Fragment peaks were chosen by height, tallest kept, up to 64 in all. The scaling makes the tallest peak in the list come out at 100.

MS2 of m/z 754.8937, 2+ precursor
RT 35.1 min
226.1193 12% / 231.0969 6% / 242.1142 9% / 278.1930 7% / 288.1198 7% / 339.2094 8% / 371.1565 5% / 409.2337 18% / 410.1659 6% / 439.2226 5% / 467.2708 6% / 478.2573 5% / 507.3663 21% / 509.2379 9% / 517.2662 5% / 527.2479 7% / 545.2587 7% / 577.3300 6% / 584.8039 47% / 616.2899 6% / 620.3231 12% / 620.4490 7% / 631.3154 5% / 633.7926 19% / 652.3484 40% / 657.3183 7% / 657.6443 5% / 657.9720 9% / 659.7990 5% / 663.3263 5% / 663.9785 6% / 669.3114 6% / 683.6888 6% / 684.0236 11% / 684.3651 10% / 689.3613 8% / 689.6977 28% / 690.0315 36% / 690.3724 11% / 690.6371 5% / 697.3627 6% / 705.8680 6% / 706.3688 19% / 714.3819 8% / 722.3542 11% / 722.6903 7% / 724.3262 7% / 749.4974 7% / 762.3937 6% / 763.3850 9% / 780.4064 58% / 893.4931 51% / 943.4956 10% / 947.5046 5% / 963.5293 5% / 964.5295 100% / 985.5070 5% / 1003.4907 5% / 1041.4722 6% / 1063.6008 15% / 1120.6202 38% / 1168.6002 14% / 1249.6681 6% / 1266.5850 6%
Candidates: {"ASTEGVAIQGQQGTR(+6.02)": 0.99}
Formula: C54[13C]6H103N21O24 | Intensity explained: 46% | Backbone bonds with an ion: 9 of 14 | From protein: Nuclear pore complex protein Nup205 (NUP205, Q92621) | Protein's organism: Homo sapiens | Measured neutral mass: 1507.773 Da | Stretches of unproven order: A1-T3, G10-Q11, G13-R15
Annotated peaks:
- 339.2094: y3+
- 467.2708: y4+
- 652.3484: y6+
- 780.4064: y7+
- 893.4931: y8+
- 964.5295: y9+
- 1063.6008: y10+
- 1120.6202: y11+
- 1249.6681: y12+
- 545.2587: b6+
- 616.2899: b7+
- 762.3937: y7-H2O+
- 763.3850: y7-NH3+
- 947.5046: y9-NH3+
- 242.1142: b3-H2O+
- 371.1565: b4-H2O+
- 527.2479: b6-H2O+
- 517.2662: a6+
- 231.0969: internal TE
- 288.1198: internal TEG

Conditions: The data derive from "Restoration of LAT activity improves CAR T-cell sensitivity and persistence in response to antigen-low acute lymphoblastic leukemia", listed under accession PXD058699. The sample material stems from Homo sapiens. Experimental condition: strain: Jurkat (CD22BBz CAR clone) co-incubated with NALM6; material: cells; time: 15 min co-incubation; extract: phosphopeptides (TiO2 and Fe-NTA enrichment); fraction: high pH fraction 11. Peptides were generated by digestion with trypsin. Spectra were recorded on Q Exactive HF-X using HCD fragmentation.